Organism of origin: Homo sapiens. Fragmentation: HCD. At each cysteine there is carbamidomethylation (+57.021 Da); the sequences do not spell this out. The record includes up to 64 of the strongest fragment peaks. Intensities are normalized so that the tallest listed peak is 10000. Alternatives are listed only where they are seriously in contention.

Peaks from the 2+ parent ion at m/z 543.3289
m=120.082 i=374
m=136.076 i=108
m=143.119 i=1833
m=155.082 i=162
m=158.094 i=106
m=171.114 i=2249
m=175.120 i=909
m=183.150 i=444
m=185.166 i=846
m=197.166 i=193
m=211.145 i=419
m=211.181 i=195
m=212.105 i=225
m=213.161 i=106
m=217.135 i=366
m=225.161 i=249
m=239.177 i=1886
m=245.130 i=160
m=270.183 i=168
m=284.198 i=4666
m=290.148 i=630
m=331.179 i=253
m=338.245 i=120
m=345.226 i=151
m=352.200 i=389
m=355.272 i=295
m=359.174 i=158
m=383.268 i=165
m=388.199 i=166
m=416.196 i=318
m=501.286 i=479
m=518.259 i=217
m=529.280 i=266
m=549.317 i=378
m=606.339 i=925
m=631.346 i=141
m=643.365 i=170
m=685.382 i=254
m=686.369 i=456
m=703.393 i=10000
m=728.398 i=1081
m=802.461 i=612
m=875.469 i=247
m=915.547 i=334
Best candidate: GILVPGGFGIR - 0.99
Chemical formula: C51H84N14O12
Error: +3.6 ppm
Share of listed intensity explained: 77%
Cleavages seen: 7 of 10
Protein's organism: Homo sapiens
Peak annotations: 175.12: y_1 | 345.23: y_3 | 549.32: y_5 | 606.34: y_6 | 703.39: y_7 | 352.20: y_7^2 | 802.46: y_8 | 915.55: y_9 | 171.11: b_2 | 284.20: b_3 | 383.27: b_4 | 158.09: y_1-17 | 686.37: y_7-17 | 143.12: a_2 | 355.27: a_4 | 155.08: int. PG | 185.17: int. LV-28 | 212.11: int. PGG | 213.16: int. LV | 359.17: int. PGGF | 416.20: int. PGGFG | 529.28: int. PGGFGI | 120.08: imm(F)